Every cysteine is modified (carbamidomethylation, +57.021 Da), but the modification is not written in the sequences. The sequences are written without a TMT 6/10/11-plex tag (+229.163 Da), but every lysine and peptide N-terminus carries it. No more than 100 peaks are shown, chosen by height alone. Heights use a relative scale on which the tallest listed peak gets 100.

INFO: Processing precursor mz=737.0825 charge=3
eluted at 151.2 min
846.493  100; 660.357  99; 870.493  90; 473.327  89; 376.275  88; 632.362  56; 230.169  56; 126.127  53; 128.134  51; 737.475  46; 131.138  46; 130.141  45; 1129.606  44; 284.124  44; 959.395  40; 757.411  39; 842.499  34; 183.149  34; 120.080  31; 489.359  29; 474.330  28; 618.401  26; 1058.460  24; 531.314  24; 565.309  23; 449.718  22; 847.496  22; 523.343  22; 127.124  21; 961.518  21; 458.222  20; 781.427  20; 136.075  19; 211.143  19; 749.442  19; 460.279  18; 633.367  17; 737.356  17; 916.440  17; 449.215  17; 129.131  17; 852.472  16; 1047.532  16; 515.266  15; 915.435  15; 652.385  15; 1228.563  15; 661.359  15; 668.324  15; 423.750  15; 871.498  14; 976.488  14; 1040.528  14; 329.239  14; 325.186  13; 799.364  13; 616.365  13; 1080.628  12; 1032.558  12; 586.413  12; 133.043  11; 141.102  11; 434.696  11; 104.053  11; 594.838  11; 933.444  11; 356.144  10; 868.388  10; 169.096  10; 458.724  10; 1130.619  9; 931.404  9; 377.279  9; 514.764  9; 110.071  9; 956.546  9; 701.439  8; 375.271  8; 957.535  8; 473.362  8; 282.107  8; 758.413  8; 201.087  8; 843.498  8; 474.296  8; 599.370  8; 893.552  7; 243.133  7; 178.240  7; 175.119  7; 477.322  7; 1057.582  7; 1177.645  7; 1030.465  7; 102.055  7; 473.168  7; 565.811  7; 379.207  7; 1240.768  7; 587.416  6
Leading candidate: VMAEPIPLPADPMELK [99%]
Calculated mass: 2208.2304 Da
Error: -2.1 ppm
From protein: SURF1-like protein (SURF1, A0ABI7VTM7)
Location: 146-161
Species: Felis catus
Observed mass: 2208.226 Da
Peak labels:
102.055: immonium E
104.053: immonium M
126.127: tag reporter
127.124: tag reporter
128.134: tag reporter
129.131: tag reporter
130.141: tag reporter
131.138: tag reporter
230.169: whole tag
284.124: PAD internal
329.239: b1
376.275: y1
377.279: y1 isotope
423.750: y5++
460.279: b2
473.168: DPME internal
489.359: y2
531.314: b3
565.309: y8++
565.811: y8++ isotope
618.401: y3
632.362: a4
633.367: a4 isotope
660.357: b4
661.359: b4 isotope
749.442: y4
757.411: b5
758.413: b5 isotope
842.499: a6
843.498: a6 isotope
846.493: y5
847.496: y5 isotope
870.493: b6
871.498: b6 isotope
961.518: y6
1032.558: y7
1080.628: b8
1129.606: y8
1130.619: y8 isotope
Looks chimeric with: YGMSMCVLGMAEEFK, charge 3, m/z 737.70; its peaks: y2 523.343, y3 652.385, b4 668.324, y4 781.427, b5 799.364, b6 959.395, y7 1040.528, b7 1058.460, b9 1228.563

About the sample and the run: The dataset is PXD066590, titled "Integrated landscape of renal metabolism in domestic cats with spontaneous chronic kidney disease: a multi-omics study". In terms of species, the sample is from Felis catus. The digestion used trypsin. Instrument | Orbitrap Fusion Lumos.